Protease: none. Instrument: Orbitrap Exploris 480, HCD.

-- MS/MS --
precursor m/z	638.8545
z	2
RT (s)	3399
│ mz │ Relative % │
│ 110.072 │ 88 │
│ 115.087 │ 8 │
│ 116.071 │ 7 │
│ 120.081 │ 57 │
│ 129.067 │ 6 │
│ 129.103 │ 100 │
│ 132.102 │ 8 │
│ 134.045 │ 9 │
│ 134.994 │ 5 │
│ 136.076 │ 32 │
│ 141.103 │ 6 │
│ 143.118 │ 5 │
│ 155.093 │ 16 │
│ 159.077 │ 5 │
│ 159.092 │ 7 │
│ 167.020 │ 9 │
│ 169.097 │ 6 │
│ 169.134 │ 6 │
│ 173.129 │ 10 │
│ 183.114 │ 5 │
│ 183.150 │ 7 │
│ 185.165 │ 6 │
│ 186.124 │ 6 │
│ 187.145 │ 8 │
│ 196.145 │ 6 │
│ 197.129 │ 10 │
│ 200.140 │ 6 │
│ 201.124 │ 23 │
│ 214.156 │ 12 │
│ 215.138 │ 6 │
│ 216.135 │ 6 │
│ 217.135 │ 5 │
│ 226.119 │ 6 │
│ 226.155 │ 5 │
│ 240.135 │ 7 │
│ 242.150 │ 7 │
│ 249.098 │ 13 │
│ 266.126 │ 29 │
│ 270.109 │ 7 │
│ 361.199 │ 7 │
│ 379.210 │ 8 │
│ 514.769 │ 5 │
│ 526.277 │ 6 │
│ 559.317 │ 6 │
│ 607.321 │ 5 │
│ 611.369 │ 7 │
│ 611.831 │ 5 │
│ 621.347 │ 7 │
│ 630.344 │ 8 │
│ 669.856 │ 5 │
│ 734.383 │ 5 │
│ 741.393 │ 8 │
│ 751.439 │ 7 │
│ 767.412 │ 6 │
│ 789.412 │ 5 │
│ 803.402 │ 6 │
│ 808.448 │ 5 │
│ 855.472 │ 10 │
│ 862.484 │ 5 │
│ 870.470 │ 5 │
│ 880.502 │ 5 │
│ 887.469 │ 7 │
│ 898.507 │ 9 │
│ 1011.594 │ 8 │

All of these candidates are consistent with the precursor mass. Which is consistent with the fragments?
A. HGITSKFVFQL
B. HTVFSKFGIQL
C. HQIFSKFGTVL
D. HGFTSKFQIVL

(C)
b and y ions with a match: 2 for A, 1 for B, 7 for C and 1 for D.

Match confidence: 0.99
Explained peaks: 110.072 = immonium H, 120.081 = immonium F, 132.102 = y1, 249.098 = b2-NH3, 266.126 = b2, 361.199 = b3-H2O, 379.210 = b3, 514.769 = b9-H2O²⁺, 526.277 = b4, 630.344 = precursor-NH3²⁺, 751.439 = y7, 870.470 = b7-H2O, 880.502 = y8-H2O, 898.507 = y8, 1011.594 = y9